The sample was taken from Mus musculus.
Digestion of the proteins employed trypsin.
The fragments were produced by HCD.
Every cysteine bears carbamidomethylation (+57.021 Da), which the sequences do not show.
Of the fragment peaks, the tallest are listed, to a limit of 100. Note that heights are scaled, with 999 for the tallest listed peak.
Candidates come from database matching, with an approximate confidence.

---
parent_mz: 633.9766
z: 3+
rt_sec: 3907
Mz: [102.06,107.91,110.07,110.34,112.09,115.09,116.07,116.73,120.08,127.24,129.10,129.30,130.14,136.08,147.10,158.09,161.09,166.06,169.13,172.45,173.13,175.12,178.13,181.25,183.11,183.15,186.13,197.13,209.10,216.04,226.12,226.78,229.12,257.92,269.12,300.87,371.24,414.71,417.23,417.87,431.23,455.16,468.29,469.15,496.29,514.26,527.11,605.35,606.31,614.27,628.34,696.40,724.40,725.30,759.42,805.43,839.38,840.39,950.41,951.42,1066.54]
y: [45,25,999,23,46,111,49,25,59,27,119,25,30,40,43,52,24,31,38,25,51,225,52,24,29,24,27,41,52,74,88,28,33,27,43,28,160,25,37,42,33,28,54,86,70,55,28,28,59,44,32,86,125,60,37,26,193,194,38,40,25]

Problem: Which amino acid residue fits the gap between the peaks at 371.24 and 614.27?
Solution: For a gap of 243.03, the match is tyrosine (Y) with phosphorylation, with residue mass 243.03.

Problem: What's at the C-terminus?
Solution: That is arginine (R).

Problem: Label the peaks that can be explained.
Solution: 175.12 y1, 371.24 y3, 614.27 y4, 839.38 y6, 229.12 b2, 514.26 b4, 724.40 b6, 431.23 b7++, 158.09 y1-NH3, 725.30 y5-NH3, 950.41 y7-H2O, 696.40 a6, 169.13 internal-PV-CO, 197.13 internal-PV, 209.10 internal-HA, 226.12 internal-PQ, 469.15 internal-PQY[Phospho], 496.29 internal-ERPI, 102.06 imm. E, 110.07 imm. H, 112.09 imm. R-NH3, 136.08 imm. Y, 216.04 imm. Y(ph), 840.39 y6 13C

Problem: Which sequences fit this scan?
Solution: LDERPIHAEPQY[Phospho]PVR
Assignment confidence: 99%

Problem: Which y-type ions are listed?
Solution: y1, y3, y4 and y6.

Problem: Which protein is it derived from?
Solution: Cadherin-2 (Cdh2, P15116), residues 809 to 823.